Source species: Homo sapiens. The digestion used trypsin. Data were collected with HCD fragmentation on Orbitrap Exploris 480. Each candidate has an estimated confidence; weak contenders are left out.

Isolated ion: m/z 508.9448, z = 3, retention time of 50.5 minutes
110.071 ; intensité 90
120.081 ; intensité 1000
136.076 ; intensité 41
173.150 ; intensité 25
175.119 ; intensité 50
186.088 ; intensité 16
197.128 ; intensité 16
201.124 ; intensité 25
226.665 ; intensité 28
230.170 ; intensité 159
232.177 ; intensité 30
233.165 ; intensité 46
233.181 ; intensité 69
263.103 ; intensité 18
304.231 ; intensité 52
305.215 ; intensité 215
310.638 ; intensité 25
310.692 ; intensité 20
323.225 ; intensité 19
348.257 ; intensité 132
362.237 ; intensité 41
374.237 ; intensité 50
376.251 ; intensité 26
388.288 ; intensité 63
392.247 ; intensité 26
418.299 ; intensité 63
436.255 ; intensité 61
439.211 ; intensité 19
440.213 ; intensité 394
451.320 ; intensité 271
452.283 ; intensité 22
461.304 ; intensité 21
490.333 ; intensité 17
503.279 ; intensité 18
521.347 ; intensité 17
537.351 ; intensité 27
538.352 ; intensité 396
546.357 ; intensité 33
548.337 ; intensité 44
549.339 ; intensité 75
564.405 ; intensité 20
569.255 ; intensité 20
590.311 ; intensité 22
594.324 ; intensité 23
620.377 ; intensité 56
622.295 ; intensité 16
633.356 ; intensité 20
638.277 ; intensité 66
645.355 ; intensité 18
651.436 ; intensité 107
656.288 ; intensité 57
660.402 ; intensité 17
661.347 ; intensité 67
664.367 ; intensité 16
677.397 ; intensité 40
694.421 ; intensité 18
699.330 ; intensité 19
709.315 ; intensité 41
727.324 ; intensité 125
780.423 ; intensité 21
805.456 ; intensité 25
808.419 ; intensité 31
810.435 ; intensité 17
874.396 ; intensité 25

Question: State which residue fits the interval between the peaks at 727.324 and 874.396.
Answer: The match is phenylalanine (F): gap 147.072, residue mass 147.068.

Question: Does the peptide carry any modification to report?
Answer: Yes. Modification list: acetylation on the N-terminus and a TMTpro tag on K10.

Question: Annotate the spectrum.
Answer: 451.320 [y1], 538.352 [y2], 651.436 [y3], 727.324 [b6], 874.396 [b7], 709.315 [b6-H2O], 699.330 [a6], 201.124 [int. IS], 120.081 [imm F], 305.215 [tag ion]

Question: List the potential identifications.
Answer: {"[+42.0106]-QEQEIGFISK[+304.2071]": "confident, 98%"}